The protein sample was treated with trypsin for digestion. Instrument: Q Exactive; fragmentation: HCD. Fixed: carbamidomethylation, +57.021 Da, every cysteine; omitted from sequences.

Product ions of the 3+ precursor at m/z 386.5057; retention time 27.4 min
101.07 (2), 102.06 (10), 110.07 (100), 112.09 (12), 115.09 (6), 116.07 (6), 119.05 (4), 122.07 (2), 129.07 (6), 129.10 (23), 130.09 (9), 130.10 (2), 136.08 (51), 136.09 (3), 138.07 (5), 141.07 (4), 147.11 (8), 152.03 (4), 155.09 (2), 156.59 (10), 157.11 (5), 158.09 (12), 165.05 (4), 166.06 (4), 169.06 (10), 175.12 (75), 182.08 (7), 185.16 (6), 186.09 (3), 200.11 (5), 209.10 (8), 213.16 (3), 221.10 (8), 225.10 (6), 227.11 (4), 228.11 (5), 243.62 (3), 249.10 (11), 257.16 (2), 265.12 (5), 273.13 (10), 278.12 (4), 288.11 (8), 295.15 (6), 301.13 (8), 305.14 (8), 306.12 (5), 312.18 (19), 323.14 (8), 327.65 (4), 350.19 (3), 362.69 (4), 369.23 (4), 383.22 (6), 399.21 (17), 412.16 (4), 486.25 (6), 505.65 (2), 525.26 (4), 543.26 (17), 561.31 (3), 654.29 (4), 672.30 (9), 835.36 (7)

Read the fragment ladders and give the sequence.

The precursor sits at m/z 386.5057 with charge 3+, so the neutral mass is 1156.495 Da.

y fragments, read from the C-terminus, starting with one water and one proton (19.018):
y1 175.12: +156.10 = R
y2 312.18: +137.06 = H
y3 399.21: +87.03 = S
y4 486.25: +87.04 = S
y5 543.26: +57.01 = G
y6 672.30: +129.04 = E
y7 835.36: +163.06 = Y
From the final y ion to the full peptide (MH+): 322.14 = unidentified residues

b fragments, read from the N-terminus, starting with one proton (1.007):
b2 186.09: +185.08 = possibly A + N, or G + Q
b3 323.14: +137.05 = H

Sequence with mass gaps: [185.08]HYEGSSHR.

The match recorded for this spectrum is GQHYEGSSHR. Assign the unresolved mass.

185.08 = GQ (calculated 185.080)
Calculated mass 1156.501 Da; observed 1156.495 Da.

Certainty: 99%
Fragment assignments: y1 = 175.12 | y2 = 312.18 | y2^2 = 156.59 | y3 = 399.21 | y3^2 = 200.11 | y4 = 486.25 | y4^2 = 243.62 | y5 = 543.26 | y6 = 672.30 | y7 = 835.36 | b2 = 186.09 | b3 = 323.14 | y1-18 = 157.11 | y5-18 = 525.26 | y6-18 = 654.29 | y6-18^2 = 327.65 | b2-17 = 169.06 | b3-18 = 305.14 | b3-17 = 306.12 | a2 = 158.09 | a3 = 295.15 | internal SH = 225.10 | internal HY-28 = 273.13 | internal HY = 301.13 | Imm-Q = 101.07 | Imm-E = 102.06 | Imm-H = 110.07 | Imm-R-17 = 112.09 | Imm-Y = 136.08